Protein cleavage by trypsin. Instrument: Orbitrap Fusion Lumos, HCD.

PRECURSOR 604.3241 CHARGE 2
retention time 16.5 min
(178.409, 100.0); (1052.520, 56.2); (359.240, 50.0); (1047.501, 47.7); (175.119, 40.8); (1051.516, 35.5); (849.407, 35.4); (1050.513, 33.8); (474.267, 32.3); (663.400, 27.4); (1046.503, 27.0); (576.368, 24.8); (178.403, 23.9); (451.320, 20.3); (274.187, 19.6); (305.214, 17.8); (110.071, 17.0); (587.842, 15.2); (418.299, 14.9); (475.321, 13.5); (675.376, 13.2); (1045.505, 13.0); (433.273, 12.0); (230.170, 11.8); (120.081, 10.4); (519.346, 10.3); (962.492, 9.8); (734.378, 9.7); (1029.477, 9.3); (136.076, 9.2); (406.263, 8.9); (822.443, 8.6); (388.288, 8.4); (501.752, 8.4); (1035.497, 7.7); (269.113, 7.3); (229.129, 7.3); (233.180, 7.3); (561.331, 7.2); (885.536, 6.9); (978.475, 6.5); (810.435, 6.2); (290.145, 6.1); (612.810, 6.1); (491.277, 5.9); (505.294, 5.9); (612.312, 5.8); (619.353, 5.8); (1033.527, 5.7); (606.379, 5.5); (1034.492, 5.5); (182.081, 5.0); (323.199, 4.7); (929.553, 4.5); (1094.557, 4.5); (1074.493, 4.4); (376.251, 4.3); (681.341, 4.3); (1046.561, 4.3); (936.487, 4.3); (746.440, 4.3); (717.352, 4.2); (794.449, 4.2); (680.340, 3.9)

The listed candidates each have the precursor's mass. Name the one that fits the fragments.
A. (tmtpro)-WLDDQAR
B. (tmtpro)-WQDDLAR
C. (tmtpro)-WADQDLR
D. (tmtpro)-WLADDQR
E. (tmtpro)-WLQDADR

(tmtpro)-WQDDLAR, option B.

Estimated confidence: 0.99
Marked peaks:
359.240	y3
175.119	y1
849.407	b4
474.267	y4
305.214	tag ion
962.492	b5
734.378	b3
229.129	y2-NH3
619.353	b2
1033.527	b6
717.352	y6